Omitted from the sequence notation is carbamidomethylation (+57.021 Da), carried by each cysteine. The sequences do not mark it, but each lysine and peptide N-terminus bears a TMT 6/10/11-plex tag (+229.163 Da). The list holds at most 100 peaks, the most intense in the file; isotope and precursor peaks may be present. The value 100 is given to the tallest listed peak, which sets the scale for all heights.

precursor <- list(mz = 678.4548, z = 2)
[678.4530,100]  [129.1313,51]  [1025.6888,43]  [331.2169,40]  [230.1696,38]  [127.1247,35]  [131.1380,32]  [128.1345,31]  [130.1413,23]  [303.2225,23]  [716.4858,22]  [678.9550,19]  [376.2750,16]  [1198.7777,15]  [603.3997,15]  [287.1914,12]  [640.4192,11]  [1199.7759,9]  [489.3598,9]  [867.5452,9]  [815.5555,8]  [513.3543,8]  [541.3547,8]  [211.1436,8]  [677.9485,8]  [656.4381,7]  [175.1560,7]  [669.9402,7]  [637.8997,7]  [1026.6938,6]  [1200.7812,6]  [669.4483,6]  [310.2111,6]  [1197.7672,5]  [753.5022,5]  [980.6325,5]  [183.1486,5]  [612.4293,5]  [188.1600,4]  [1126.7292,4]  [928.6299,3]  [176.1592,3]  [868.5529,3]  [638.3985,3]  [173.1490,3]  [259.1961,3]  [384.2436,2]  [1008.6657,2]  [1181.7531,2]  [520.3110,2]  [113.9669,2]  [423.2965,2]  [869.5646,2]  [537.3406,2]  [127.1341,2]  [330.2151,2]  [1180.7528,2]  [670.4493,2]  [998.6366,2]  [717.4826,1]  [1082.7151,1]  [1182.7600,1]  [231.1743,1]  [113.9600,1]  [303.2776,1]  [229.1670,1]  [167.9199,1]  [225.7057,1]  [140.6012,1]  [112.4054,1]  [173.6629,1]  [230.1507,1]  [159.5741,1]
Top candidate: TPLVLNLK
How sure: very high, 99%
Modified residues: only the fixed ones
Formula: C58[13C]8H116N12[15N]2O15
Theoretical neutral mass: 1354.8954 Da
Mass error: -0.2 ppm
Backbone bonds with an ion: 7 of 7
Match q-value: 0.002
Protein: Cadherin-17 (CDH17, A0A8V0YEJ3)
Residues: 650-657
Organism: Gallus gallus
Precursor neutral mass: 1354.895 Da
Order not shown by the fragments: none
Assigned peaks: {"127.1247": "tag reporter", "127.1341": "tag reporter", "128.1345": "tag reporter", "129.1313": "tag reporter", "130.1413": "tag reporter", "131.1380": "tag reporter", "183.1486": "PL-CO internal", "211.1436": "PL internal", "230.1696": "intact tag", "231.1743": "intact tag 13C", "303.2225": "a1", "310.2111": "PLV internal", "331.2169": "b1", "376.2750": "y1", "423.2965": "PLVL internal", "489.3598": "y2", "513.3543": "y7^2", "537.3406": "PLVLN internal", "541.3547": "b3", "603.3997": "y3", "612.4293": "a4", "640.4192": "b4", "669.4483": "p-H2O^2", "669.9402": "p-NH3^2", "678.4530": "p^2", "678.9550": "p^2 13C", "716.4858": "y4", "717.4826": "y4 13C", "753.5022": "b5", "815.5555": "y5", "867.5452": "b6", "868.5529": "b6 13C", "928.6299": "y6", "980.6325": "b7", "1008.6657": "y7-NH3", "1025.6888": "y7", "1026.6938": "y7 13C"}

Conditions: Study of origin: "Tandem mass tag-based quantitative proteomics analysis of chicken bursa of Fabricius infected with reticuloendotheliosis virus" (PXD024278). Sample organism: Gallus gallus. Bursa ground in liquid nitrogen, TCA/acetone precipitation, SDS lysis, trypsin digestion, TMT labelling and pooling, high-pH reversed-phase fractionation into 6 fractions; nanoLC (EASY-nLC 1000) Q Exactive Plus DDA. Sample details: strain: specific-pathogen-free chicken; material: bursa of Fabricius; fraction: 8. Protease: trypsin. Mass spectrometer Q Exactive Plus, fragmentation HCD.